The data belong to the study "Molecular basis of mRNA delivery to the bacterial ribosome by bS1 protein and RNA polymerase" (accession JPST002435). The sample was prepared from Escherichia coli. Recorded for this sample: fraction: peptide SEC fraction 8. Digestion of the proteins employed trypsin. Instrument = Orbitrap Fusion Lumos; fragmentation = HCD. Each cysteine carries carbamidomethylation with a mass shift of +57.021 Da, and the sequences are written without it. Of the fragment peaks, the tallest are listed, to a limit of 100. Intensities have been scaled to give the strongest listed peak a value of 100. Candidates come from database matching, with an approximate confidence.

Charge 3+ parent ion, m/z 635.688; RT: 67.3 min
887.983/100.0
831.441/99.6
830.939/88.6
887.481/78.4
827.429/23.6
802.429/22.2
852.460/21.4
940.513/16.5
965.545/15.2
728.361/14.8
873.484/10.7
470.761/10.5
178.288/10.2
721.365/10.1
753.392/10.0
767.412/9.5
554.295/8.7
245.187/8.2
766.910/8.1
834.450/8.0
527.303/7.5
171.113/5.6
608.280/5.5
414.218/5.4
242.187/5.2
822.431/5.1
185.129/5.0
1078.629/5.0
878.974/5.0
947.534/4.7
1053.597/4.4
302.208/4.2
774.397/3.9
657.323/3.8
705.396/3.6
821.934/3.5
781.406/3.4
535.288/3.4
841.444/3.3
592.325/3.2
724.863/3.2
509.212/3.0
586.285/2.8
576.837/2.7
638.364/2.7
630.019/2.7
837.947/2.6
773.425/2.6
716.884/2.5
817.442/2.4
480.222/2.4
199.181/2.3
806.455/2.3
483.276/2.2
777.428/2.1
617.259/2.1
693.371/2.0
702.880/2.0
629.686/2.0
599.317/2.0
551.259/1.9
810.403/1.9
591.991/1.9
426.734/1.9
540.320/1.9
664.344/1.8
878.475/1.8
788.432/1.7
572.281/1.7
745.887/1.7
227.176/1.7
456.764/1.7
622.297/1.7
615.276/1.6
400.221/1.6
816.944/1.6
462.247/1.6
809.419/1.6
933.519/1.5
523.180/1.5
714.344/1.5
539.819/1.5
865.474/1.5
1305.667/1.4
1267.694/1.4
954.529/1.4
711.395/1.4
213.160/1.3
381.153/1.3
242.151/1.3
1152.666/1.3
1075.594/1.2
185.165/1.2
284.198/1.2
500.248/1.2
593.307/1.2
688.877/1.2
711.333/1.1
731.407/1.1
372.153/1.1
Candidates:
1) LDKNDAAVLLVDHQAGLL (almost certain)
Mods: none | Chemical formula: C84H141N23O27 | Bond coverage: 13 of 17 | Observed mass: 1904.042 Da | Peptide ends: one end was not made by the enzyme | Residues whose order the peaks leave open: L1-D5
Fragment assignments: 171.113 int(AV) | 185.165 int(VL-CO) | 213.160 int(VL) | 227.176 y2-H2O | 242.151 int(AAV) | 245.187 y2 | 284.198 y3-H2O | 302.208 y3 | 372.153 int(NDAA) | 381.153 int(DHQ) | 414.218 b8²⁺ | 426.734 y8²⁺ | 462.247 b9-NH3²⁺ | 470.761 b9²⁺ | 480.222 int(VDHQ) | 483.276 y9²⁺ | 527.303 b10²⁺ | 539.819 y10²⁺ | 540.320 y10²⁺ isotope | 576.837 b11²⁺ | 586.285 b5 | 629.686 p-H2O³⁺ | 630.019 p-NH3³⁺ | 638.364 y6 | 657.323 b6 | 702.880 b13²⁺ | 711.333 b7-NH3 | 728.361 b7 | 753.392 y7 | 766.910 b14²⁺ | 767.412 b14²⁺ isotope | 802.429 b15²⁺ | 809.419 b8-H2O | 810.403 b8-NH3 | 821.934 b16-H2O²⁺ | 822.431 b16-NH3²⁺ | 827.429 b8 | 830.939 b16²⁺ | 831.441 b16²⁺ isotope | 834.450 y8-H2O | 852.460 y8 | 878.475 b17-H2O²⁺ | 878.974 b17-NH3²⁺ | 887.481 b17²⁺ | 887.983 b17²⁺ isotope | 940.513 b9 | 947.534 y9-H2O | 965.545 y9 | 1053.597 b10 | 1078.629 y10 | 1152.666 b11 | 1267.694 b12